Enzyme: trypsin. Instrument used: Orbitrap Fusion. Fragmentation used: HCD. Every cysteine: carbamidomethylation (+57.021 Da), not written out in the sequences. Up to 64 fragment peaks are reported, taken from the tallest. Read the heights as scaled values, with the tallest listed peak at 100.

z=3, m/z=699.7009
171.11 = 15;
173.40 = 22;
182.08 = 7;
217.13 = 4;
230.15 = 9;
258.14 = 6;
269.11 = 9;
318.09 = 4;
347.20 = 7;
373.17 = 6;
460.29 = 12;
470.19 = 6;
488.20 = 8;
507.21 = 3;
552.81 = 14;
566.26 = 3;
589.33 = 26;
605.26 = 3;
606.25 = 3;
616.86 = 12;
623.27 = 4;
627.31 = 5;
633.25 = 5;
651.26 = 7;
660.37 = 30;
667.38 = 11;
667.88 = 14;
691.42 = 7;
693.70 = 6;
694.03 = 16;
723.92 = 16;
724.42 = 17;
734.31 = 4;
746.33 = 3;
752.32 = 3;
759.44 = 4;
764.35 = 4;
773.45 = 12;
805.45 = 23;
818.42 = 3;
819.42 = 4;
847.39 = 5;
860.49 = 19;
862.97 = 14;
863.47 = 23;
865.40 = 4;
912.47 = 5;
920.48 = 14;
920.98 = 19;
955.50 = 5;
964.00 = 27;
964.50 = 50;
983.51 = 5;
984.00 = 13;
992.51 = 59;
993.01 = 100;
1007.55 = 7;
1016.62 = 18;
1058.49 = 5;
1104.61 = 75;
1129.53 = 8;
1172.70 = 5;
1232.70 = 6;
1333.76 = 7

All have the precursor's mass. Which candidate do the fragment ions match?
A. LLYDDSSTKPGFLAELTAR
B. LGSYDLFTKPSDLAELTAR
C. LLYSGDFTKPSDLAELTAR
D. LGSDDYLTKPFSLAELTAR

Answer D: LGSDDYLTKPFSLAELTAR. b and y ions matched in the spectrum: 7 for A, 11 for B, 7 for C and 26 for D.

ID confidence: almost certain, 99%
Marked peaks: y3 = 347.20; y4 = 460.29; y5 = 589.33; y6 = 660.37; y7 = 773.45; y8 = 860.49; y9 = 1007.55; y10 = 1104.61; y10++ = 552.81; y11 = 1232.70; y11++ = 616.86; y12 = 1333.76; y12++ = 667.38; y13++ = 723.92; y14++ = 805.45; y15++ = 862.97; y16++ = 920.48; y17++ = 964.00; y18++ = 992.51; b2 = 171.11; b3 = 258.14; b4 = 373.17; b5 = 488.20; b6 = 651.26; b7 = 764.35; b8 = 865.40; y18-H2O++ = 983.51; y18-NH3++ = 984.00; b5-H2O = 470.19; b6-H2O = 633.25; b7-H2O = 746.33; b8-H2O = 847.39; a3 = 230.15; a6 = 623.27; prec-H2O+++ = 693.70; prec-NH3+++ = 694.03; int. SDD = 318.09; int. DDYL = 507.21; y12++ isotope = 667.88; y13++ isotope = 724.42; y15++ isotope = 863.47; y16++ isotope = 920.98; y17++ isotope = 964.50; y18++ isotope = 993.01